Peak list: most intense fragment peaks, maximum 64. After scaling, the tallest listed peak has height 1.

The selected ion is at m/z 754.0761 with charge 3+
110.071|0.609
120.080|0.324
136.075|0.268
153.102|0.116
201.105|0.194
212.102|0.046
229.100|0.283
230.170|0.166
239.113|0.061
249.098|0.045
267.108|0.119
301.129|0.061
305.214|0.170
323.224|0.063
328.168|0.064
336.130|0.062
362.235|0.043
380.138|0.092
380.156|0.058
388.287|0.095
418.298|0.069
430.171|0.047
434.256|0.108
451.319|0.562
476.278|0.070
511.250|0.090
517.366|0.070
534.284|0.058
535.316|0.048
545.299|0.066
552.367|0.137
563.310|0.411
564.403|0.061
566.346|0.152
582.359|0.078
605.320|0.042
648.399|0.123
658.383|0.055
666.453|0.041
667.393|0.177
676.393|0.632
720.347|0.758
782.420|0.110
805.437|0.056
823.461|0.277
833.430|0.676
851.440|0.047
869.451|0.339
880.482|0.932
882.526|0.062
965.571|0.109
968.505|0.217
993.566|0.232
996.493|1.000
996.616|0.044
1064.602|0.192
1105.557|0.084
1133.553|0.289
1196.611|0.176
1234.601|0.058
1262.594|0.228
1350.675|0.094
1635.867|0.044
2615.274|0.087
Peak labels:
m/z 451.32: y1
m/z 566.35: y2
m/z 667.39: y3
m/z 782.42: y4
m/z 869.45: y5
m/z 1196.61: y8
m/z 362.24: b1
m/z 476.28: b2
m/z 563.31: b3
m/z 676.39: b4
m/z 823.46: b5
m/z 880.48: b6
m/z 993.57: b7
m/z 1064.60: b8
m/z 851.44: y5-18
m/z 545.30: b3-18
m/z 658.38: b4-18
m/z 535.32: a3
m/z 648.40: a4
m/z 965.57: a7
m/z 201.11: int(PM-28)
m/z 229.10: int(PM)
m/z 328.17: int(PMV)
m/z 120.08: imm F
m/z 305.21: tag ion
Best hit: [TMTpro]-GNSIFGLAPMVSDTDK[TMTpro] (prob. 0.99)
Modifications: a TMTpro tag on the N-terminus and a TMTpro tag on K16; Chemical formula: C87[13C]14H164N20[15N]4O31S; Backbone bonds with an ion: 13 of 15; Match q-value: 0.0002; Measured neutral mass: 2259.206 Da; Order taken from the database: P9-V11

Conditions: Sample from Mus musculus. Experimental condition: material: chondrocytes; extract: total protein (unenriched); fraction: 01. Proteins were proteolysed with trypsin. Note that the instrument was Orbitrap Fusion Lumos.